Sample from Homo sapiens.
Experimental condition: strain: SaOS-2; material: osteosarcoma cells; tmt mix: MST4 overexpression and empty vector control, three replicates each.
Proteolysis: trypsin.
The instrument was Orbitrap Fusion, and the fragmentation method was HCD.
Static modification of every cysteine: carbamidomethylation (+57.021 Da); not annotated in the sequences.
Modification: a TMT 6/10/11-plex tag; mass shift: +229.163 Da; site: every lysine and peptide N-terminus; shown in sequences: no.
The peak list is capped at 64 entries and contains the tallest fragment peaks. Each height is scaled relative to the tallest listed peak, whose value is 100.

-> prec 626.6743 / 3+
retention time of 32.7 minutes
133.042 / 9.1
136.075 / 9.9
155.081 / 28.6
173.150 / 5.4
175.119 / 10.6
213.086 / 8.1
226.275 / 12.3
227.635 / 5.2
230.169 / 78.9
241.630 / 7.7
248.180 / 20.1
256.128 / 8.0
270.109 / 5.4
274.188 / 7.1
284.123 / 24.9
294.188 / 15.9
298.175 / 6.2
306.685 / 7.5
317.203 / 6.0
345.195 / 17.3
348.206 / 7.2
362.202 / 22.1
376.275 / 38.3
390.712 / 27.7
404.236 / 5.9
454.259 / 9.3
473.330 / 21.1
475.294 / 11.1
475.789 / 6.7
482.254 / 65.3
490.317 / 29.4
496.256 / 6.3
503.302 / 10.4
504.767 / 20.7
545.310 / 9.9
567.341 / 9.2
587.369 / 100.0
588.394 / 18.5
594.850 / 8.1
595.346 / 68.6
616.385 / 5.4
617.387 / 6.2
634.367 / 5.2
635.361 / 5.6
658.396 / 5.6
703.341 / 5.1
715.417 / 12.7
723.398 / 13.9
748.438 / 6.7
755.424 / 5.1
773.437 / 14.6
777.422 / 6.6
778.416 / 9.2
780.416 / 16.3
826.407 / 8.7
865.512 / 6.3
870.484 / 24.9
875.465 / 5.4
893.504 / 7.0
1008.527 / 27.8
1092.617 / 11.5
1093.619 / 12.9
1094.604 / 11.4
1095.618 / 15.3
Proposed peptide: DHLQGLDPGEPNK
Estimated confidence: 99%
Calculated mass: 1877.0049 Da; Error: -2.0 ppm; From protein: G patch domain-containing protein 8 (GPATCH8, Q9UKJ3); Position in protein: 601-613; Order taken from the database: G9-E10
Ion assignments:
| m/z | ion |
|---|---|
| 587.369 | y3 |
| 230.169 | whole tag |
| 595.346 | b3 |
| 482.254 | b2 |
| 376.275 | y1 |
| 490.317 | y2 |
| 155.081 | int(PG) |
| 1008.527 | b7 |
| 390.712 | b5++ |
| 870.484 | y6 |
| 284.123 | int(PGE) |
| 362.202 | b4++ |
| 504.767 | b7++ |
| 345.195 | b1 |
| 780.416 | b5 |
| 294.188 | y3++ |
| 773.437 | y5 |
| 723.398 | b4 |
| 454.259 | a2 |
| 567.341 | a3 |
| 213.086 | int(DP) |
| 241.630 | b2++ |
| 893.504 | b6 |
| 496.256 | b7-NH3++ |
| 865.512 | a6 |
| 298.175 | b3++ |
| 317.203 | a1 |
| 270.109 | int(DPG) |
| 755.424 | y5-H2O |